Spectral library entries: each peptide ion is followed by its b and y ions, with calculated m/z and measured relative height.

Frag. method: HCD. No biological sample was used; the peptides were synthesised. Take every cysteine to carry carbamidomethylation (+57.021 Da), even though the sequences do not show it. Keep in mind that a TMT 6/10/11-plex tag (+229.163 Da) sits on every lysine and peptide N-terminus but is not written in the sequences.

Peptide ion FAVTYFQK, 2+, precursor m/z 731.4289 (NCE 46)
'377.239' '100' (b1)
'448.276' '99' (b2)
'547.344' '43' (b3)
'648.392' '27' (b4)
'376.276' '24' (y1)
'504.334' '14' (y2)
'651.403' '11' (y3)
'811.455' '5' (b5)
'814.466' '5' (y4)
'915.514' '3' (y5)
'958.524' '1' (b6)

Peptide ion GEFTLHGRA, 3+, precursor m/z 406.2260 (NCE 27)
'440.236' '100' (y4)
'220.622' '77' (y4++)
'664.350' '55' (b4)
'563.303' '52' (b3)
'303.178' '46' (y3)
'416.234' '38' (b2)
'553.320' '34' (y5)
'777.434' '21' (b5)
'277.164' '13' (y5++)
'564.312' '11' (b8++)
'327.688' '10' (y6++)
'654.368' '8' (y6)

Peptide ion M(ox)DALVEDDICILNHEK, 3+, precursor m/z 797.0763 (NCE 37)
'505.318' '100' (y2)
'376.276' '83' (y1)
'642.377' '76' (y3)
'756.420' '76' (y4)
'676.354' '61' (b4)
'869.504' '56' (y5)
'775.422' '53' (b5)
'1134.519' '50' (b8)
'321.692' '42' (y3++)
'563.270' '22' (b3)
'378.714' '19' (y4++)
'982.588' '17' (y6)
'1142.619' '15' (y7)
'1247.603' '14' (b9)
'435.256' '13' (y5++)
'492.233' '12' (b2)
'571.813' '12' (y7++)
'904.465' '11' (b6)
'1019.492' '9' (b7)
'491.798' '8' (y6++)
'628.355' '8' (y8++)
'1407.633' '6' (b10)
'377.206' '4' (b1)
'685.869' '4' (y9++)
'743.382' '2' (y10++)
'807.903' '2' (y11++)
'857.438' '2' (y12++)
'1255.703' '2' (y8)
'1485.757' '2' (y10)
'1614.799' '2' (y11)
'949.498' '1' (y14++)
'1370.730' '1' (y9)
'1520.717' '1' (b11)

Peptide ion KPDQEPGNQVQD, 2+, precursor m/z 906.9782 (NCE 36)
'726.896' '100' (b9++)
'587.428' '59' (b1)
'662.867' '53' (b8++)
'1056.609' '47' (b5)
'799.508' '39' (b3)
'776.430' '28' (b10++)
'757.348' '23' (y7)
'840.459' '13' (b11++)
'1324.726' '13' (b8)
'927.566' '9' (b4)
'577.335' '8' (b6++)
'262.103' '7' (y2)
'605.845' '7' (b7++)
'1452.785' '7' (b9)
'1210.683' '4' (b7)

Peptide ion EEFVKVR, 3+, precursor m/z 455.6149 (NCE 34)
'546.329' '100' (b5++)
'175.119' '58' (y1)
'595.863' '46' (b6++)
'439.295' '26' (y5++)
'488.255' '26' (b2)
'635.324' '23' (b3)
'503.816' '17' (y6++)
'359.213' '9' (b1)
'274.187' '4' (y2)
'734.392' '4' (b4)
'316.226' '3' (y3++)
'365.760' '3' (y4++)
'631.445' '2' (y3)
'1006.625' '1' (y6)

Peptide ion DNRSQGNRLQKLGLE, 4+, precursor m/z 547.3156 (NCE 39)
'345.197' '100' (b1)
'614.688' '96' (y14+++)
'148.060' '21' (y1)
'678.912' '16' (y10++)
'786.457' '16' (y12++)
'308.174' '14' (b3++)
'699.874' '10' (b10++)
'261.145' '8' (y2)
'742.941' '8' (y11++)
'415.720' '6' (b5++)
'459.240' '6' (b2)
'501.252' '6' (b7++)
'386.537' '4' (b8+++)
'444.230' '4' (b6++)
'788.508' '4' (y5)
'431.250' '3' (y4)
'576.674' '3' (y13+++)
'579.302' '3' (b8++)
'635.844' '2' (b9++)
'318.166' '1' (y3)